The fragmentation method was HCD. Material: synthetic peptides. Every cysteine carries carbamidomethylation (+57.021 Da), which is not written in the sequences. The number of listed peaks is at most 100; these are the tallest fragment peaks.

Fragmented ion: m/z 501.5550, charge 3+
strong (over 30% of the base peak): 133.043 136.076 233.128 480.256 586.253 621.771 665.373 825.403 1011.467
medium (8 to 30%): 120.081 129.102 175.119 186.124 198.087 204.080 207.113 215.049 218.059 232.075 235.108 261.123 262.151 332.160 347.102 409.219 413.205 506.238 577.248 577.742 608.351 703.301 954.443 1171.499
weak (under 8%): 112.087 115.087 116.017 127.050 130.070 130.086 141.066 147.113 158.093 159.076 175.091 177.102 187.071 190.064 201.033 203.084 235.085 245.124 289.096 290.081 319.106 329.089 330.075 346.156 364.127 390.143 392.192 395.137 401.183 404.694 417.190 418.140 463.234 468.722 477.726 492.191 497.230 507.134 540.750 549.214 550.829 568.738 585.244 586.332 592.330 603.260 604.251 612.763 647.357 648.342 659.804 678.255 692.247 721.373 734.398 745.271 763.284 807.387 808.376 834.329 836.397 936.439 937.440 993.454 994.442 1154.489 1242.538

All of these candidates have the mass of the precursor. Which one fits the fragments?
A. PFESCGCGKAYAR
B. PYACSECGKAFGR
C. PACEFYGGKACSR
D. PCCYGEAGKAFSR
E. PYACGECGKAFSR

PYACGECGKAFSR, choice E.

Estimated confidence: almost certain
Ion assignments: imm R-NH3 = 112.087, imm F = 120.081, imm C(cam) = 133.043, imm Y = 136.076, y1-NH3 = 158.093, int(GE-CO) = 159.076, y1 = 175.119, int(GK) = 186.124, int(GE) = 187.071, int(CG-CO) = 190.064, int(AC-CO) = 204.080, int(YA-CO) = 207.113, int(CG) = 218.059, int(AC) = 232.075, a2 = 233.128, int(YA) = 235.108, y2-NH3 = 245.124, b2 = 261.123, y2 = 262.151, int(ACG) = 289.096, int(EC) = 290.081, int(CGE-H2O) = 329.089, b3 = 332.160, int(CGK) = 346.156, int(CGE) = 347.102, y3-NH3 = 392.192, int(YAC) = 395.137, y7-NH3^2 = 404.694, y3 = 409.219, y7^2 = 413.205, int(CGKA) = 417.190, int(ACGE) = 418.140, y4-NH3 = 463.234, y8-H2O^2 = 468.722, y8^2 = 477.726, y4 = 480.256, b4 = 492.191, y9-H2O^2 = 497.230, y9^2 = 506.238, int(CGEC) = 507.134, b5 = 549.214, y10-H2O^2 = 577.248, y10-NH3^2 = 577.742, y10^2 = 586.253, y5 = 608.351, y11-H2O^2 = 612.763, y11^2 = 621.771, y6-H2O = 647.357, y6-NH3 = 648.342, y6 = 665.373, b6 = 678.255, y12^2 = 703.301, y7-H2O = 807.387, y7-NH3 = 808.376, y7 = 825.403, y8-H2O = 936.439, y8 = 954.443, y9-H2O = 993.454, y9-NH3 = 994.442, y9 = 1011.467, y10 = 1171.499, y11 = 1242.538